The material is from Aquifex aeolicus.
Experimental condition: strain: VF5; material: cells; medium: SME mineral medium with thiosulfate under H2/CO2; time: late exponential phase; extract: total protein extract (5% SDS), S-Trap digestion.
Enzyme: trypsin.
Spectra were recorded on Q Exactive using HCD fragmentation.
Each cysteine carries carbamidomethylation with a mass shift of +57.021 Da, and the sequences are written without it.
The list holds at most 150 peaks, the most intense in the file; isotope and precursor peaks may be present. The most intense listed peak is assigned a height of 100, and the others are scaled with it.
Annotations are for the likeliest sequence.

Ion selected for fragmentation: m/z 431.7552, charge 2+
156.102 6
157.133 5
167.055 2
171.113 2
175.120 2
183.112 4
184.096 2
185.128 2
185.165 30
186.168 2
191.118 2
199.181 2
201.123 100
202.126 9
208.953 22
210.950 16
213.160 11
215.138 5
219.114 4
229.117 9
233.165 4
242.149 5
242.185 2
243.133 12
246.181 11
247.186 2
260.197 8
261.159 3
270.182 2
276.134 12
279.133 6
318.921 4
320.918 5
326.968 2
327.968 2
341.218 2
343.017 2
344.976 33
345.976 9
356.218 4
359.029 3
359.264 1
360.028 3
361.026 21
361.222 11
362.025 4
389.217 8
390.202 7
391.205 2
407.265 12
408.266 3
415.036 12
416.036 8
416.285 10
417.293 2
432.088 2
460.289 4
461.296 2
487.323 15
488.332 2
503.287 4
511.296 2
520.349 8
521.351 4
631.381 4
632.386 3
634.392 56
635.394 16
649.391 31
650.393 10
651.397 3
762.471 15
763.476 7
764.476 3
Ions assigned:
246.181 y2 +VK
359.264 y3 +L
416.285 y4 +G
487.323 y5 +A
634.392 y6 +F
229.117 b2 +DI
201.123 a2
242.149 int. AGL
270.182 int. GLV
276.134 int. FAG
341.218 int. AGLV
389.217 int. IFAG
202.126 a2 isotope
247.186 y2 isotope
635.394 y6 isotope
Peptide call: DIFAGLVK - 0.99
Precursor mass error: -0.2 ppm; Backbone bonds with an ion: 5 of 7; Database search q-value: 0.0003; Source protein: Mannose-1-phosphate guanyltransferase (mpg, O66933); Neutral mass: 861.496 Da
Apparently also in the isolation window: VLEIFLK/2 at m/z 431.28, with b2 213.160, y2 260.197, y3 407.265, y4 520.349, y5 649.391, y6 762.471